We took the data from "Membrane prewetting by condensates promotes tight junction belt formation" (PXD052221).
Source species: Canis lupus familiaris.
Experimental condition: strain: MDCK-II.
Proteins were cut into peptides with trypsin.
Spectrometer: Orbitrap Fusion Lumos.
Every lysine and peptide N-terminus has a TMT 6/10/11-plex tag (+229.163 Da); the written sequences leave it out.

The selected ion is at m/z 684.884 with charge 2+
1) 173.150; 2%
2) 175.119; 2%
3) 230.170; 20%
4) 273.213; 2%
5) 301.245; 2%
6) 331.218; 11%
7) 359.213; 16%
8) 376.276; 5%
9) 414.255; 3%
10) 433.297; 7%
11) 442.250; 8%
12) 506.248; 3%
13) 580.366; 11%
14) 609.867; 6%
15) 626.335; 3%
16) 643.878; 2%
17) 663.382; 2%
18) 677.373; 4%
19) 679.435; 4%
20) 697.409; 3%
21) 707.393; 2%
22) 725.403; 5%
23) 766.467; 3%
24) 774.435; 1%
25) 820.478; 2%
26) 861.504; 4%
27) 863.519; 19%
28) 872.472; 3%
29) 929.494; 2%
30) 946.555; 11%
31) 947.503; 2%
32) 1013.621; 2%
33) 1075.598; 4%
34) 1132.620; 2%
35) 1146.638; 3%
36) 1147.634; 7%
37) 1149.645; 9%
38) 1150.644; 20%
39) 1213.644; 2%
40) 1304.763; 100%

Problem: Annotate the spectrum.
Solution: tag ion at 230.170 | a1 at 331.218 | b1 at 359.213 | y1 at 376.276 | y2 at 433.297 | b2-64 at 442.250 | b2 at 506.248 | y3 at 580.366 | b4-64 at 626.335 | y4 at 679.435 | b5-64 at 725.403 | y5 at 766.467 | y6 at 863.519 | b6-64 at 872.472 | b7-64 at 929.494 | y7-64 at 946.555

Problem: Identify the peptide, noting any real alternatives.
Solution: {"EM[Oxidation]PSVFGK": 0.99}

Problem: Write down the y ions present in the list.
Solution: y1, y2, y3, y4, y5 and y6.